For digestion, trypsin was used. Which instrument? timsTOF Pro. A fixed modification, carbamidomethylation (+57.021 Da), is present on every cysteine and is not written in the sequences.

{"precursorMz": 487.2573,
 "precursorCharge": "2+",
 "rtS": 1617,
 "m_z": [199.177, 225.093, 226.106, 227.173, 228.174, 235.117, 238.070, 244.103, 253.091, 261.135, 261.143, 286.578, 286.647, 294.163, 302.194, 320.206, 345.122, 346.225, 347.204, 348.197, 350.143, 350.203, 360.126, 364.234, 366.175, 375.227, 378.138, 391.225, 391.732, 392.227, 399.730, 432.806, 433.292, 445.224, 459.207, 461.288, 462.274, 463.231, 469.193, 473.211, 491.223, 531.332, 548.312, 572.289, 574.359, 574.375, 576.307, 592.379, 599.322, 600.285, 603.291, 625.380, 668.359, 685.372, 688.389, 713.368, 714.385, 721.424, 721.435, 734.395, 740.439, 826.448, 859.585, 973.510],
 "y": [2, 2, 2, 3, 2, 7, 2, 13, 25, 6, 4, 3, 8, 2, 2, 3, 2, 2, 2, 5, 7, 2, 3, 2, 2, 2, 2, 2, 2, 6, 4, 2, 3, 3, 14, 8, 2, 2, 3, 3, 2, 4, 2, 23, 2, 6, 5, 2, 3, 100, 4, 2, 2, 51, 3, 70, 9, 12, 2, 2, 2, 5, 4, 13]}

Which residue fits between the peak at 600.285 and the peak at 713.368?
They sit 113.083 apart, and that matches leucine or isoleucine (L/I) (residue mass 113.084).

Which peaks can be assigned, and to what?
261.14: y2+ +IE | 721.42: y6+ | 253.09: b2+ +HD | 350.14: b3+ +P | 244.10: b4++ +H | 600.29: b5+ +L | 713.37: b6+ +L | 826.45: b7+ +I | 469.19: b4-H2O+ | 572.29: a5+ | 685.37: a6+ | 199.18: int(LL-CO) | 227.17: int(LL) | 235.12: int(PH) | 348.20: int(PHL) | 364.23: int(HLL)

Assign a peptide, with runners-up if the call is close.
HDPHLLIE (high)

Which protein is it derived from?
NADH-quinone oxidoreductase subunit F (nuoF, A0A0H3C9B9), residues 104 to 111.

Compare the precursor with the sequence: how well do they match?
The mass error is -2.9 ppm, as the calculated m/z is 487.2587.

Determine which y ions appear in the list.
y2 and y6.

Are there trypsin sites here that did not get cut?
None present.